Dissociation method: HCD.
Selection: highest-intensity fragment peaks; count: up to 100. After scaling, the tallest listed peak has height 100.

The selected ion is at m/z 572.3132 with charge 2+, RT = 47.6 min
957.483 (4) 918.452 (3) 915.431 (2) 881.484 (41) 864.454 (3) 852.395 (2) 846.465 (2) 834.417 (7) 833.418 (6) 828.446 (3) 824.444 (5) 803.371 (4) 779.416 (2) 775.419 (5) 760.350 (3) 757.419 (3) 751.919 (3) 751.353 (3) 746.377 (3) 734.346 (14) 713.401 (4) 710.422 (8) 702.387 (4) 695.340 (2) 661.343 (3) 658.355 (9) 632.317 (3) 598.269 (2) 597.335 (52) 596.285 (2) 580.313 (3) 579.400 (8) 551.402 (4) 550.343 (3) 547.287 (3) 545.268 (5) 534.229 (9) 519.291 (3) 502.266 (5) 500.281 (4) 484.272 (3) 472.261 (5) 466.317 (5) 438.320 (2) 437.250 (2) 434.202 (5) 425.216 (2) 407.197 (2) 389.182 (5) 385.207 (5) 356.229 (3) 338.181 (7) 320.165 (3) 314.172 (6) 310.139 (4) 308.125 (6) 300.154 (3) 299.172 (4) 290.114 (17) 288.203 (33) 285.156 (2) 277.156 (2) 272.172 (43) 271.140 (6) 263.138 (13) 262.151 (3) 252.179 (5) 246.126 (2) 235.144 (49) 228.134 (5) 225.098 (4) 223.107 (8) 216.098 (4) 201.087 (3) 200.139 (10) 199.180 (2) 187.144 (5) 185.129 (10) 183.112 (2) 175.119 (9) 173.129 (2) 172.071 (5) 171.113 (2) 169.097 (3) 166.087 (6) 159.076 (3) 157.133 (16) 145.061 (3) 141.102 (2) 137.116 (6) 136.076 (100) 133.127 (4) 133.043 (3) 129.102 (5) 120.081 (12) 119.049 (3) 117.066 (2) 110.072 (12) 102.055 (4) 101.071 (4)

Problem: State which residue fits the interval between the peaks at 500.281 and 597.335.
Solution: Delta = 97.054; match: proline (P) (residue mass 97.053).

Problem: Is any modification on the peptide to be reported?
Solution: No modification to report.

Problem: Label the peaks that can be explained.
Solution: 175.119: y1, 288.203: y2, 500.281: y4, 597.335: y5, 299.172: y5++, 710.422: y6, 881.484: y8, 263.138: b2, 320.165: b3, 434.202: b4, 547.287: b5, 580.313: y5-NH3, 864.454: y8-NH3, 235.144: a2, 519.291: a5, 172.071: int. GN, 200.139: int. NL-CO, 228.134: int. NL, 271.140: int. VGN, 285.156: int. GNL, 310.139: int. PPD, 136.076: imm Y

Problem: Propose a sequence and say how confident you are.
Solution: YVGNLPPDIR (prob. 0.99)

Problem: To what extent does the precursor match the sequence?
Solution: The error is +3.0 ppm, given a calculated m/z of 572.3115.

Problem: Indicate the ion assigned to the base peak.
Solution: At m/z 136.076: imm Y, corresponding to the immonium ion of tyrosine.